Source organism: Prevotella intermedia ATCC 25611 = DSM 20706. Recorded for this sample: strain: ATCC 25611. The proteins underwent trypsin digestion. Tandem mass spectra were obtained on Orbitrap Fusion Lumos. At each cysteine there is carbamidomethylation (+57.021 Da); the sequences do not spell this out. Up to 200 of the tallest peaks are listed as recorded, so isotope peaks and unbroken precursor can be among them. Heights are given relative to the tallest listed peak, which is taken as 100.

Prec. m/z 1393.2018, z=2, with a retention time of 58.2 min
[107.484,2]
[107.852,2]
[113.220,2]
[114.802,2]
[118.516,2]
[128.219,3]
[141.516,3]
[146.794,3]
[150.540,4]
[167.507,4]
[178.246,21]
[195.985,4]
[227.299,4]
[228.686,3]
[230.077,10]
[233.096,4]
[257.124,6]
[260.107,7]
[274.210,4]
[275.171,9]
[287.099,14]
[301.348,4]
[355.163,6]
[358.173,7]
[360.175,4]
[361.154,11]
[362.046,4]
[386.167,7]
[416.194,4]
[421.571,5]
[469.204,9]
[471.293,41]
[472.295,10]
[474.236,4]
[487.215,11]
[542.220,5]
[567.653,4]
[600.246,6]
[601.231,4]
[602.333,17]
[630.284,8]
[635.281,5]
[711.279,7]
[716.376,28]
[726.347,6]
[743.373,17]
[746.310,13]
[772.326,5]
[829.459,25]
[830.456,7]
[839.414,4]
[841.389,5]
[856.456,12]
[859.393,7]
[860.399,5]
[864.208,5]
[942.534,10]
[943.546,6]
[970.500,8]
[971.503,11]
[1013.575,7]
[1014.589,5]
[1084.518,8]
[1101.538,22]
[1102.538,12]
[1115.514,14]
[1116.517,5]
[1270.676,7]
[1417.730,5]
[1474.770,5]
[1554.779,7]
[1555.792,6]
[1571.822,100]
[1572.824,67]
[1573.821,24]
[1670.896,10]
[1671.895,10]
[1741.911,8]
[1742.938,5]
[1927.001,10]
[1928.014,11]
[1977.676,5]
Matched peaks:
y5	471.293
y7	716.376
y8	829.459
y6	602.333
b3	287.099
int TMQ	361.154
y5 13C	472.295
b2	230.077
y3	275.171
y10	1013.575
y8 13C	830.456
int GQA	257.124
int PGFN	416.194
int ITMQ	474.236
Top hit: NDGITMQIGQAVPGFNEALLNMPVGAK, probable, 90%
PTMs: none
Formula: C121H197N33O38S2
Error: -1.7 ppm
Share of listed intensity explained: 23%
Cleavages seen: 8 of 26
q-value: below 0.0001
From protein: Peptidyl-prolyl cis-trans isomerase (CTM53_05645, A0AAJ3RTX8)
Protein's organism: Prevotella intermedia
Order not fixed by the main ion series: N1-D2, I4-E17, A18-L19, P23-V24, G25-K27